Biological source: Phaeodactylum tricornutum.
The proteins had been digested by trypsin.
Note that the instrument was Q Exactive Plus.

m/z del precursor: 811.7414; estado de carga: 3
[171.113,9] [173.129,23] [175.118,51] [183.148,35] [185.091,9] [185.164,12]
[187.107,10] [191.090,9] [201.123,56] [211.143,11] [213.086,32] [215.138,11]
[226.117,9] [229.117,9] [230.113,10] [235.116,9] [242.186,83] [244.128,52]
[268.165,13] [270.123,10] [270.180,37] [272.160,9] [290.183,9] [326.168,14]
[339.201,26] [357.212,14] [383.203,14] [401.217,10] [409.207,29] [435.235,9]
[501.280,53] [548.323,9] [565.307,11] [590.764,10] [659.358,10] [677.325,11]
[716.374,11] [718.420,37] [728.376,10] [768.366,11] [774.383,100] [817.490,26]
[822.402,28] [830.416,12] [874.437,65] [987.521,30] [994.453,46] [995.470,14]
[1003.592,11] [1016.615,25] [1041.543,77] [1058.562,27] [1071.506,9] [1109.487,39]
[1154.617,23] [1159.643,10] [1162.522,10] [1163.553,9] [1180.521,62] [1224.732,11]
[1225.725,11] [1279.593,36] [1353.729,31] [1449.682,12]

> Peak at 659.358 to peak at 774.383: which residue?
Gap of 115.025 observed, consistent with residue mass 115.027 for aspartate (D).

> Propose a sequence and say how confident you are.
PPLGFFDPLGLVADGDQEKFDR
Confidence: firm, 99%
Lower-ranked matches: -

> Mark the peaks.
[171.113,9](unknown) [173.129,23](unknown) [175.118,51](y1) [183.148,35](unknown) [185.091,9](unknown) [185.164,12](unknown)
[187.107,10](unknown) [191.090,9](unknown) [201.123,56](unknown) [211.143,11](unknown) [213.086,32](unknown) [215.138,11](unknown)
[226.117,9](unknown) [229.117,9](unknown) [230.113,10](unknown) [235.116,9](unknown) [242.186,83](unknown) [244.128,52](unknown)
[268.165,13](int PLG) [270.123,10](unknown) [270.180,37](int GLV) [272.160,9](unknown) [290.183,9](b3-H2O) [326.168,14](int DPL)
[339.201,26](unknown) [357.212,14](unknown) [383.203,14](unknown) [401.217,10](unknown) [409.207,29](unknown) [435.235,9](unknown)
[501.280,53](unknown) [548.323,9](unknown) [565.307,11](y4) [590.764,10](y10^2) [659.358,10](b6) [677.325,11](y5-NH3)
[716.374,11](unknown) [718.420,37](unknown) [728.376,10](unknown) [768.366,11](unknown) [774.383,100](b7) [817.490,26](unknown)
[822.402,28](y6) [830.416,12](y15^2) [874.437,65](unknown) [987.521,30](unknown) [994.453,46](y8) [995.470,14](unknown)
[1003.592,11](unknown) [1016.615,25](unknown) [1041.543,77](b10) [1058.562,27](unknown) [1071.506,9](unknown) [1109.487,39](y9)
[1154.617,23](b11) [1159.643,10](unknown) [1162.522,10](y10-H2O) [1163.553,9](unknown) [1180.521,62](y10) [1224.732,11](unknown)
[1225.725,11](unknown) [1279.593,36](y11) [1353.729,31](unknown) [1449.682,12](y13)

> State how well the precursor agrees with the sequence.
Theoretical m/z = 811.7410, thus error = +0.5 ppm.